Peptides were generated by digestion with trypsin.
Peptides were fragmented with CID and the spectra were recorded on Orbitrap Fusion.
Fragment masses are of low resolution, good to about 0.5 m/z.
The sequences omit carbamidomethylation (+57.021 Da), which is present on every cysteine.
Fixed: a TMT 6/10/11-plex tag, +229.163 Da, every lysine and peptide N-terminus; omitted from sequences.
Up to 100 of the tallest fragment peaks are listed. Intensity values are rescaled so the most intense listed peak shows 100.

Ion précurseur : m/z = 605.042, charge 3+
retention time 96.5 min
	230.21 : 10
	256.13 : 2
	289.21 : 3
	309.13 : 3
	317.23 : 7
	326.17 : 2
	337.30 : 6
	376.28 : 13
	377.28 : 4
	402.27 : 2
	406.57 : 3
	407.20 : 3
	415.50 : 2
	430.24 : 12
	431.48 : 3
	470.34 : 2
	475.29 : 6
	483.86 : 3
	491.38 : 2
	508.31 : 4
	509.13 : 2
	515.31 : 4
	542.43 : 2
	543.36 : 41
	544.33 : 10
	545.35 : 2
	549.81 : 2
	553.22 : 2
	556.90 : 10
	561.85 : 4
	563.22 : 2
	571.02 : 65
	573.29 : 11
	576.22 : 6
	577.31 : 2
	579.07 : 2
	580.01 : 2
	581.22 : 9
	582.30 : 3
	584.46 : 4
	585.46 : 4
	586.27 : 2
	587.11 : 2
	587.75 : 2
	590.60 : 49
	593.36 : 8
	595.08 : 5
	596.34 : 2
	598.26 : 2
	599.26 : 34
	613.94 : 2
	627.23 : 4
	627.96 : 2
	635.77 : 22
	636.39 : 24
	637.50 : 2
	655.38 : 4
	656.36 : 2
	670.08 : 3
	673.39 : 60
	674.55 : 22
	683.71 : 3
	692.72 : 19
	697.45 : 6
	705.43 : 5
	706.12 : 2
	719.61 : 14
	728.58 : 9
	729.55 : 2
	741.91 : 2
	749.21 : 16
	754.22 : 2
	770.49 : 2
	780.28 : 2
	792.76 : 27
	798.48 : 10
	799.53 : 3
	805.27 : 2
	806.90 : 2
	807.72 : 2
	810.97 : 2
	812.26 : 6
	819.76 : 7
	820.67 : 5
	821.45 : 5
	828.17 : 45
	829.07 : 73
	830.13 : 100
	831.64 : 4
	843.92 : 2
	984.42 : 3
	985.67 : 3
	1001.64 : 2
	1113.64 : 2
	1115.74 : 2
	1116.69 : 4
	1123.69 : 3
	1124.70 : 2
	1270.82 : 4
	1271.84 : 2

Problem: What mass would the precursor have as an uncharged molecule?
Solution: 1812.104 Da, the result of (m/z minus 1.00728) times 3.

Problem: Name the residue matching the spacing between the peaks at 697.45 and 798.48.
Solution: The gap comes to 101.03. The residue that fits is threonine (T), residue mass 101.05.

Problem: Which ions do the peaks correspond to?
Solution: 376.28 -> y1+ +K, 475.29 -> y2+ +V, 673.39 -> y4+ +PT, 508.31 -> y6++ +WR, 1116.69 -> y7+ +T, 1270.82 -> y9+ +PG, 635.77 -> y9++, 692.72 -> y10++ +L, 749.21 -> y11++ +L, 317.23 -> b1+ +S, 430.24 -> b2+ +L, 543.36 -> b3+ +L, 697.45 -> b5+ +PG, 798.48 -> b6+ +T, 571.02 -> b8++ +WR, 719.61 -> b11++ +PTV, 655.38 -> y4-H2O+, 289.21 -> a1+, 402.27 -> a2+, 515.31 -> a3+, 599.26 -> p-H2O+++, 377.28 -> y1+ 13C, 544.33 -> b3+ 13C, 656.36 -> y4-H2O+ 13C, 674.55 -> y4+ 13C, 799.53 -> b6+ 13C, 1271.84 -> y9+ 13C

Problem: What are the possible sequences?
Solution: {"SLLPGTWRPTVK": "near certain"}